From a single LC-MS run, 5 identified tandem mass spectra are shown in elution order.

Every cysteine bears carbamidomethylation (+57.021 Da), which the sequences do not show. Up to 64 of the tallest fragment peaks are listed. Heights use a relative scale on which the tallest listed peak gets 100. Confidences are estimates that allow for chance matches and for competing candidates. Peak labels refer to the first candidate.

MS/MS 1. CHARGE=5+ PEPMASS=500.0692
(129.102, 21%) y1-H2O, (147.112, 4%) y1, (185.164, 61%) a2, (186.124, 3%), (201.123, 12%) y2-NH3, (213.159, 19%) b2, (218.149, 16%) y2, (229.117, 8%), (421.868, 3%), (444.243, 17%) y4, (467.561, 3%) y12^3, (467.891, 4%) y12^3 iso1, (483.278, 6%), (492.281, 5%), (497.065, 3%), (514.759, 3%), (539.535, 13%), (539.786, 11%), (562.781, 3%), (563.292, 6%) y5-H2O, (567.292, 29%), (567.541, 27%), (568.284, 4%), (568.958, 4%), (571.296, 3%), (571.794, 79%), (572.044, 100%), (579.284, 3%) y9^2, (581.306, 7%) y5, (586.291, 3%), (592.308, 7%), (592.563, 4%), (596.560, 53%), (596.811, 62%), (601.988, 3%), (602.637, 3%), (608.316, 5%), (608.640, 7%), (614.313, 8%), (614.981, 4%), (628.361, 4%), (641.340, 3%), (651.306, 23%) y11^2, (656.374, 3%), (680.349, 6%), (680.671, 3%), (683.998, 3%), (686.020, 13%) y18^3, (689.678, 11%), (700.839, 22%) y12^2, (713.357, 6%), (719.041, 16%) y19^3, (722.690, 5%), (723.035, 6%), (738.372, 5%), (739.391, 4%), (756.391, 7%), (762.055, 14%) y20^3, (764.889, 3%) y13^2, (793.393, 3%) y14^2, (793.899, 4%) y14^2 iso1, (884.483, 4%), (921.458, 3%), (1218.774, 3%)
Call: LVEVSRNLGKVGSKCCKHPEAK, firm, 99%

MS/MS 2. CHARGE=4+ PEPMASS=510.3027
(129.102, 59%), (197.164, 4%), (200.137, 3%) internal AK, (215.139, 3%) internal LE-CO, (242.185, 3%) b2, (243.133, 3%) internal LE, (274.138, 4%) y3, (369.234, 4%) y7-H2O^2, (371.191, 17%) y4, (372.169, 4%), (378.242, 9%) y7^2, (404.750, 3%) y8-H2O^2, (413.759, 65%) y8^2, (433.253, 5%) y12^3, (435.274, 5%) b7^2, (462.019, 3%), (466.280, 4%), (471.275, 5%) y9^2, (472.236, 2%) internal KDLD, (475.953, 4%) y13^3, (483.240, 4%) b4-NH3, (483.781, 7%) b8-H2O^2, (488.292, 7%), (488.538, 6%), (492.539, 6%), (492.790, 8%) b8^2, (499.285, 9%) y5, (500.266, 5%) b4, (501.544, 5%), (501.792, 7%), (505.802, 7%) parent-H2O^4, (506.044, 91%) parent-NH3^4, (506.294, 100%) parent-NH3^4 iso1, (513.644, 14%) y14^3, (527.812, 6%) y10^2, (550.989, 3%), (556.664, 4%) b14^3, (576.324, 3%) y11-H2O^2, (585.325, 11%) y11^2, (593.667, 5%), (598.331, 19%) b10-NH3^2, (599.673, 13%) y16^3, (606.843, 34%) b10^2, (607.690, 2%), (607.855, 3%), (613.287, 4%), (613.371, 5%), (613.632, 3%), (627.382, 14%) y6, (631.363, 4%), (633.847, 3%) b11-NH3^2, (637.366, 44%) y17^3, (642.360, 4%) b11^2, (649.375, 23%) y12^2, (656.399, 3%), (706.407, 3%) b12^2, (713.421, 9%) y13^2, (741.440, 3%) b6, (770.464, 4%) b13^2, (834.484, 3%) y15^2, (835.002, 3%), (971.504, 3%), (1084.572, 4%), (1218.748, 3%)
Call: KLEEIKKDLDAKKKPPSA, firm, 99%

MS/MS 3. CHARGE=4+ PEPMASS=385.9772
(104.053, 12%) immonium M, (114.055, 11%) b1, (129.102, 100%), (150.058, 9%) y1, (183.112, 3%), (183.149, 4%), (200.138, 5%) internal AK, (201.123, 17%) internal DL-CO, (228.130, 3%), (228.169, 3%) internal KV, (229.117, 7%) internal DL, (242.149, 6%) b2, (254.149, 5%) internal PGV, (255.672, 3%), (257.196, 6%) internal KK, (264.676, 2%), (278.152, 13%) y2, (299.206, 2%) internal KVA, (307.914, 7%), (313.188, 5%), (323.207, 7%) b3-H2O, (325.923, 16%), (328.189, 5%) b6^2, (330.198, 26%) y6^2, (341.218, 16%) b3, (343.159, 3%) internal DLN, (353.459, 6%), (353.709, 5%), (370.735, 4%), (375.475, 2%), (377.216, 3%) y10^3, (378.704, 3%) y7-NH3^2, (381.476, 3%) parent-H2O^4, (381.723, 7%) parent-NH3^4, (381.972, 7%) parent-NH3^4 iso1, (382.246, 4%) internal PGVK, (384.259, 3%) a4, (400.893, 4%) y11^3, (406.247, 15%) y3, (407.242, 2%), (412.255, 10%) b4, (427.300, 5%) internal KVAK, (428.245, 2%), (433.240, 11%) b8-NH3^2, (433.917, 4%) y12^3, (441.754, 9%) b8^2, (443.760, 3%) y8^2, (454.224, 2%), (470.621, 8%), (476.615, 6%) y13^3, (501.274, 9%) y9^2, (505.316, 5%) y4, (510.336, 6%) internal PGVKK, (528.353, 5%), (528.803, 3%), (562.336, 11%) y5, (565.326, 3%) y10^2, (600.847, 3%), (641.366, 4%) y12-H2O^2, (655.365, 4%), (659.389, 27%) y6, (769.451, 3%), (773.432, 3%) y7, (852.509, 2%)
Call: [Acetyl]-AKVAKDLNPGVKKM, firm, 99%

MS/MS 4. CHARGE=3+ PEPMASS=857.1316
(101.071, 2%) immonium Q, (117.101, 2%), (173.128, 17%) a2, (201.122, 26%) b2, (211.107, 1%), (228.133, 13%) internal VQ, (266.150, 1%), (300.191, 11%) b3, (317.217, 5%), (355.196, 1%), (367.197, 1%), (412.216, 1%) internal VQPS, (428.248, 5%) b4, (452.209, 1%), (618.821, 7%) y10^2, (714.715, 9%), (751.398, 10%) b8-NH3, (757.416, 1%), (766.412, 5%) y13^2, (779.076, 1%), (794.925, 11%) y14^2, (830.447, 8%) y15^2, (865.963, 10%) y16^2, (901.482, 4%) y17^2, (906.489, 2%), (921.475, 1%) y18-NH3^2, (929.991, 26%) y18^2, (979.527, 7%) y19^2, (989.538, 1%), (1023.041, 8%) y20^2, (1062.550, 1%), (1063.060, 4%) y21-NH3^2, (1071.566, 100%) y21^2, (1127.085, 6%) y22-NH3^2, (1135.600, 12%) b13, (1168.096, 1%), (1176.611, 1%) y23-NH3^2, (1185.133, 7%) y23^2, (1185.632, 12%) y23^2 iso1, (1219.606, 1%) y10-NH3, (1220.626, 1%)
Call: TVVQPSVGAAAGPVVPPCPGRIRHF, firm, 99%

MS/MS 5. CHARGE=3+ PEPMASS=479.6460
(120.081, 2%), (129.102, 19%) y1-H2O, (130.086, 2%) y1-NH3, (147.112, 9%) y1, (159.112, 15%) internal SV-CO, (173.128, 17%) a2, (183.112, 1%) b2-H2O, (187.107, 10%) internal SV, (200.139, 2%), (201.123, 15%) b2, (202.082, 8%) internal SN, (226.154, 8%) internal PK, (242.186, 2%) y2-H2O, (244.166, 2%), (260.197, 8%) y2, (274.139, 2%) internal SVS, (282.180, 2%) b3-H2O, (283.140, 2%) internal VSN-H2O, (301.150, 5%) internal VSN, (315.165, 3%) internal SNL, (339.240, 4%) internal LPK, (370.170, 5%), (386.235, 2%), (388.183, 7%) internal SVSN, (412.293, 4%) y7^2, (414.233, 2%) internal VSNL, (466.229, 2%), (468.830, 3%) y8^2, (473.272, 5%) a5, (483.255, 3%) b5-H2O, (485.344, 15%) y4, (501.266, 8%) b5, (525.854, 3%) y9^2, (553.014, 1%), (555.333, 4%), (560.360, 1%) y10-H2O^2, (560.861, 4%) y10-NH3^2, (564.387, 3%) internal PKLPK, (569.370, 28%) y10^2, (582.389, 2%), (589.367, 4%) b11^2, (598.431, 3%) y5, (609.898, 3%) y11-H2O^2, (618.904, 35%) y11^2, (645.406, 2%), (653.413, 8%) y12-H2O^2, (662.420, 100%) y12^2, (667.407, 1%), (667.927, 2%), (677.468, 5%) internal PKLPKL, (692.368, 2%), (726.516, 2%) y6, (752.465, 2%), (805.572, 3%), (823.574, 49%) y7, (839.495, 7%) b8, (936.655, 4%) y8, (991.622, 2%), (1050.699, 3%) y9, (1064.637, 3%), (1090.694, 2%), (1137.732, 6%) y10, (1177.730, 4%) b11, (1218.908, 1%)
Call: ISVSNLPKLPKLK, firm, 99%

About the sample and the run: Material from Homo sapiens was analysed. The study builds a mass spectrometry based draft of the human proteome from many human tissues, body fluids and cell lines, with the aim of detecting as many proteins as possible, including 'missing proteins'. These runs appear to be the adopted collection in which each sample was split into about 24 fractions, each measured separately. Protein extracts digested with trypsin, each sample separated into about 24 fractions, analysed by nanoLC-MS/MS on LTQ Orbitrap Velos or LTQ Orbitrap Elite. Tandem mass spectra were obtained by HCD.